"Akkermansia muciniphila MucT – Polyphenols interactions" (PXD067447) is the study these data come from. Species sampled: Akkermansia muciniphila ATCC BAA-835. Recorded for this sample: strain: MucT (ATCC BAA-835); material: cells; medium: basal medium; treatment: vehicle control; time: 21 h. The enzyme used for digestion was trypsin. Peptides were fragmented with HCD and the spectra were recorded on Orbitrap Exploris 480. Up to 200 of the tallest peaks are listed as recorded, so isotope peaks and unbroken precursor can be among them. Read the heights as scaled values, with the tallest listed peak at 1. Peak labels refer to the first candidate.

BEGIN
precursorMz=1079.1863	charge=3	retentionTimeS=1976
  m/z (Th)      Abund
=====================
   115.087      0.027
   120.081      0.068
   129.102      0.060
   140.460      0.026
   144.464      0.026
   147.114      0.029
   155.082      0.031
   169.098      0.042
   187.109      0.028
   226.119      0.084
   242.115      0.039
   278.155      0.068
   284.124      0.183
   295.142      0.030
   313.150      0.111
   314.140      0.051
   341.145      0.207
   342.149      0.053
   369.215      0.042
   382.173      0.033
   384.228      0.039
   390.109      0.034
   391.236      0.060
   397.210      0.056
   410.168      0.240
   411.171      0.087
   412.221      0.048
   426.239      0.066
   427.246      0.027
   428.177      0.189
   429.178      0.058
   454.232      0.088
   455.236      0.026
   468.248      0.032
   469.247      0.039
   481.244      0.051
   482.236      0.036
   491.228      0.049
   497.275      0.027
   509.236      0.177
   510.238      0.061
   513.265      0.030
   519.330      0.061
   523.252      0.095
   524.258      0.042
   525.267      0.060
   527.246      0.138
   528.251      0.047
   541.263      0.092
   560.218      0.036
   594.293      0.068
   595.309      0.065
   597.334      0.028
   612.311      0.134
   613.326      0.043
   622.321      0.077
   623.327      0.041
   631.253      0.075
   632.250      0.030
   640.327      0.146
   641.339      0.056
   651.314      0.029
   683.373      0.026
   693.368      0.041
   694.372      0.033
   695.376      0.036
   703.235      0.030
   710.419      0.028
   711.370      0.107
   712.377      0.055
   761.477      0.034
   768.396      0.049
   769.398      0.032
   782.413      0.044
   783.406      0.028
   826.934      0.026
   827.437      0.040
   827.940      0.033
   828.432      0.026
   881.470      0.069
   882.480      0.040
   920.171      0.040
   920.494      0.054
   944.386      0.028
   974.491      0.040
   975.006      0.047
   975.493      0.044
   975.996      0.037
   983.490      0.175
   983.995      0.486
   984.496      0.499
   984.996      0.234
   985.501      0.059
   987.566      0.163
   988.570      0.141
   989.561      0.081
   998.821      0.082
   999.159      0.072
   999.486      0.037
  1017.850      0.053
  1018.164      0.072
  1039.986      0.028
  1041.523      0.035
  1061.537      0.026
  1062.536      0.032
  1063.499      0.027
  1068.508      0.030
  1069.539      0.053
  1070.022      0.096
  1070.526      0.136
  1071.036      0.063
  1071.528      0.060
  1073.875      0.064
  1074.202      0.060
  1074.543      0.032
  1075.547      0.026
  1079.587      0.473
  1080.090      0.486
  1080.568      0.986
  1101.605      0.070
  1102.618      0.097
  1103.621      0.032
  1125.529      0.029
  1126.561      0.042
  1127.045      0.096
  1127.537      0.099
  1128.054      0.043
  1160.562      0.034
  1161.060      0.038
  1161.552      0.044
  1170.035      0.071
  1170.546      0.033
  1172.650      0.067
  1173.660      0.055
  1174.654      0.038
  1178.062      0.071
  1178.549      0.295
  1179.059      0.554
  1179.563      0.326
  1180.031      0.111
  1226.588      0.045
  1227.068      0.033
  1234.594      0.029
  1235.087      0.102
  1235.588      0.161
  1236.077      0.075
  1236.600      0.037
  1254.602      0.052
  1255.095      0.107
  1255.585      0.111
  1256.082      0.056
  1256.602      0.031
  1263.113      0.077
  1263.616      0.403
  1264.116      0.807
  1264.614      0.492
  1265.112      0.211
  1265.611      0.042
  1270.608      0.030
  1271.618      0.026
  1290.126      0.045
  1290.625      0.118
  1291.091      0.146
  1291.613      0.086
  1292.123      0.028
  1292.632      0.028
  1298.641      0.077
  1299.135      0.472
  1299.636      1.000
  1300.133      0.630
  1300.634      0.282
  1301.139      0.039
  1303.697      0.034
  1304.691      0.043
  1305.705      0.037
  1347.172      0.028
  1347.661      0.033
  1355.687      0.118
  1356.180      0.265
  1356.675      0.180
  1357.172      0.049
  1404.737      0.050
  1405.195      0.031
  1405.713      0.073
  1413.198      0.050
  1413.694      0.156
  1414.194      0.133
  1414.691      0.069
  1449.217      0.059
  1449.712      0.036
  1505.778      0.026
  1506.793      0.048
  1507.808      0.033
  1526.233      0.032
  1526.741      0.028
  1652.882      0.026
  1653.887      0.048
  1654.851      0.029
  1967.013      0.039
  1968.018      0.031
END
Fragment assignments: 120.081 [immonium F], 129.102 [y(1)-H2O], 147.114 [y(1)], 169.098 [b(2)-H2O], 187.109 [b(2)], 226.119 [b(3)-H2O], 278.155 [y(2)], 384.228 [a(5)], 391.236 [y(3)], 412.221 [b(5)], 509.236 [b(6)-H2O], 510.238 [b(6)-H2O isotope], 519.330 [y(4)], 527.246 [b(6)], 528.251 [b(6) isotope], 622.321 [b(7)-H2O], 623.327 [b(7)-H2O isotope], 640.327 [b(7)], 683.373 [a(8)], 693.368 [b(8)-H2O], 694.372 [b(8)-H2O isotope], 711.370 [b(8)], 712.377 [b(8) isotope], 761.477 [y(6)], 768.396 [b(9)], 769.398 [b(9) isotope], 826.934 [y(14)(2+)], 827.437 [y(14)(2+) isotope], 827.940 [y(14)(2+) 2nd isotope], 881.470 [b(10)], 882.480 [b(10) isotope], 974.491 [y(17)-H2O(2+)], 983.490 [y(17)(2+)], 987.566 [y(8)], 988.570 [y(8) isotope], 1069.539 [y(19)(2+)], 1101.605 [y(9)], 1126.561 [y(20)(2+)], 1172.650 [y(10)], 1173.660 [y(10) isotope], 1174.654 [y(10) 2nd isotope], 1178.062 [y(21)(2+)], 1234.594 [y(22)(2+)], 1254.602 [y(23)-NH3(2+)], 1255.095 [y(23)-NH3(2+) isotope], 1263.113 [y(23)(2+)], 1290.126 [y(24)-NH3(2+)], 1290.625 [y(24)-NH3(2+) isotope], 1298.641 [y(24)(2+)], 1303.697 [y(11)], 1304.691 [y(11) isotope], 1305.705 [y(11) 2nd isotope], 1404.737 [y(12)], 1505.778 [y(13)], 1652.882 [y(14)], 1653.887 [y(14) isotope]
Candidate sequences:
- VSGPADIAGICNGDPTDFTTMANPENKKIMK (prob. 99%)
Molecular formula: C137H223N37O47S3; Mass error: +0.4 ppm; Share of listed intensity explained: 18%; Taxon: Akkermansia muciniphila; Precursor neutral mass: 3234.537 Da; Residues the ladder does not order: V1-S2, G3-A5, G13-D14, P15-D17, P24-E25, N26-K27